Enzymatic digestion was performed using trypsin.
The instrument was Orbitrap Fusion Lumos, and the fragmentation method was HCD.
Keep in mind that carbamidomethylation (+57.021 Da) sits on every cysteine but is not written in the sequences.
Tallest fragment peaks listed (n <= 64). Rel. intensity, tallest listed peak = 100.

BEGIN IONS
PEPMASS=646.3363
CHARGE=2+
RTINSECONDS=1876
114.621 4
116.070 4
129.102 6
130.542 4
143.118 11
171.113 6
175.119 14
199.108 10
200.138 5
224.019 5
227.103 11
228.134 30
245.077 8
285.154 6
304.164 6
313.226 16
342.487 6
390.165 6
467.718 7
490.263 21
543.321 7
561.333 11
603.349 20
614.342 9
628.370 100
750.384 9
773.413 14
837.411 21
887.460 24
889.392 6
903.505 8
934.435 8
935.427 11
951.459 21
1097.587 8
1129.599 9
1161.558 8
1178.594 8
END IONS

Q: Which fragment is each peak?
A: y1 +R (175.119), y2 +E (304.164), y4 +SV (490.263), y5 +L (603.349), y6 +M(ox) (750.384), y7 +S (837.411), y8 +N (951.459), y11 +GGL (1178.594), b2 +LG (171.113), b3 +G (228.134), y7-CH4SO (773.413), y8-CH4SO (887.460), y8-NH3 (934.435), y8-NH3²⁺ (467.718), y11-NH3 (1161.558), a2 (143.118), a3 (200.138), prec-CH4SO²⁺ (614.342), int GLN (285.154)

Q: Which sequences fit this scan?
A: LGGLNSM(ox)LSVER (confidence 0.99)

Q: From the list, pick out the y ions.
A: y1, y2, y4, y5, y6, y7, y8 and y11.

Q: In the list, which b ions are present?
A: b2 and b3.

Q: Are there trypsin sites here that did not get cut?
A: Zero.

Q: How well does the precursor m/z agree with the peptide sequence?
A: Theoretical m/z 646.3374; mass error -1.7 ppm.